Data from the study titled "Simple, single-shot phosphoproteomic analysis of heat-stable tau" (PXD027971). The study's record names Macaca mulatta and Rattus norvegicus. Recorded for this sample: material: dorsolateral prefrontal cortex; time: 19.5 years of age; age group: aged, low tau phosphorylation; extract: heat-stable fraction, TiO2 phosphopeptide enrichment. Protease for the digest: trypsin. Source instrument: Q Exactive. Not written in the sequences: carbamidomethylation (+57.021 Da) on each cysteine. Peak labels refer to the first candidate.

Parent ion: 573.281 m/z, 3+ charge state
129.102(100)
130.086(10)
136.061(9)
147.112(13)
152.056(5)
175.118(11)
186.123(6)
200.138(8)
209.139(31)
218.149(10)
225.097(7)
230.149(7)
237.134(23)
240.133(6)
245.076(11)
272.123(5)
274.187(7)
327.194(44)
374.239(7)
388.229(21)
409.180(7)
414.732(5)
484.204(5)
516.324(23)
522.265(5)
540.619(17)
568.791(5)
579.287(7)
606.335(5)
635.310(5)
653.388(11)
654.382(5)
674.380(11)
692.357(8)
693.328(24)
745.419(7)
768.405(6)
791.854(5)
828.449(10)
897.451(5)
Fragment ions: y1 +K 147.112 | y2 +A 218.149 | y4 +GV 374.239 | y7 +GKD 674.380 | y8 +A 745.419 | b2 +HV 237.134 | b4 +GD 409.180 | b5 +L 522.265 | b6 +G 579.287 | b7 +N 693.328 | y1-H2O 129.102 | y1-NH3 130.086 | y2-H2O 200.138 | y9-H3PO4 828.449 | y9-H3PO4++ 414.732 | y13-H3PO4++ 606.335 | y15-H3PO4++ 692.357 | a2 209.139 | precursor-H3PO4+++ 540.619 | VGD internal 272.123
Best candidate: HVGDLGNVT(ph)AGKDGVAK
Match probability: 99%
Modifications: phosphorylation on T9; Chemical formula: C69H117N22O27P; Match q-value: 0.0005; Order not shown by the fragments: H1-V2, G3-D4, V8-T9, G11-D13, G14-V15